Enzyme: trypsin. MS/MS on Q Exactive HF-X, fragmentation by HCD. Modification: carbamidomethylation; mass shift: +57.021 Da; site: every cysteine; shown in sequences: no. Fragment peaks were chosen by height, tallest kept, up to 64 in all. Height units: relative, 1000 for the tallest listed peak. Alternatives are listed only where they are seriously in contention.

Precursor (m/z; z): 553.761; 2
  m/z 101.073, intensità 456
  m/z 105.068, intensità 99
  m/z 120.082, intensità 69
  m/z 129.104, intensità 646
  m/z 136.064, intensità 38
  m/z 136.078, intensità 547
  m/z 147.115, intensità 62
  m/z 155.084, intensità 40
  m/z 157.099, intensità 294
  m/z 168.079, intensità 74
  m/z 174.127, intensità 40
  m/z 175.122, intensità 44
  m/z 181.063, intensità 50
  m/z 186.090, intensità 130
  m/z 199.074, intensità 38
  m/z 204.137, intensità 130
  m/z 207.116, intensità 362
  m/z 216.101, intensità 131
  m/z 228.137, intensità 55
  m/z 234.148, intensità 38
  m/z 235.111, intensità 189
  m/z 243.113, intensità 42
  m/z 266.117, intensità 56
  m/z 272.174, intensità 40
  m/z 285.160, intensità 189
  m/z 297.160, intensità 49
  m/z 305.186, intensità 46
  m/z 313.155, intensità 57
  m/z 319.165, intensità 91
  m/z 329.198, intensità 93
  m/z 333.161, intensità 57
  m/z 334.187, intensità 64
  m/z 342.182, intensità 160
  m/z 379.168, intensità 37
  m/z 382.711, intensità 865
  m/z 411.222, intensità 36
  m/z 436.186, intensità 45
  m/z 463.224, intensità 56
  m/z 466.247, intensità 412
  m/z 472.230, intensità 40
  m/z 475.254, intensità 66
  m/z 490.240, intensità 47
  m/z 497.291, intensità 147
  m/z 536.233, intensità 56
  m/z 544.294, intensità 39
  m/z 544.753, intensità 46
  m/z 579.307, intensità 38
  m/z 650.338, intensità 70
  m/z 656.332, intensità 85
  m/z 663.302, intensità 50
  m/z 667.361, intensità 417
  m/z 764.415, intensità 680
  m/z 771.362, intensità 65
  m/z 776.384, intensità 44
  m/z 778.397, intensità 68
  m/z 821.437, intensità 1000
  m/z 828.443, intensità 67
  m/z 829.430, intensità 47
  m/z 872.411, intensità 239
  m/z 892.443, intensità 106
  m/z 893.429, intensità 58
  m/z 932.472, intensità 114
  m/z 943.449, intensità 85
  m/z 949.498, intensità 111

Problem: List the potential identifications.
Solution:
  YATDTSYASK (near certain)

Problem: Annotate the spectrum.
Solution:
- 129.104: y1-H2O
- 136.078: imm Y
- 147.115: y1
- 207.116: a2
- 234.148: y2
- 235.111: b2
- 305.186: y3
- 463.224: y9-H2O 2+
- 472.230: y9 2+
- 544.753: parent-H2O 2+
- 656.332: y6
- 771.362: y7
- 872.411: y8
- 943.449: y9

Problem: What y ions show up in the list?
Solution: y1, y2, y3, y6, y7, y8 and y9.

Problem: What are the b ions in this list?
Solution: b2.

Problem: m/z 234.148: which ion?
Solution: The ion y2 accounts for m/z 234.148: the last 2 residues (SK), charge 1+.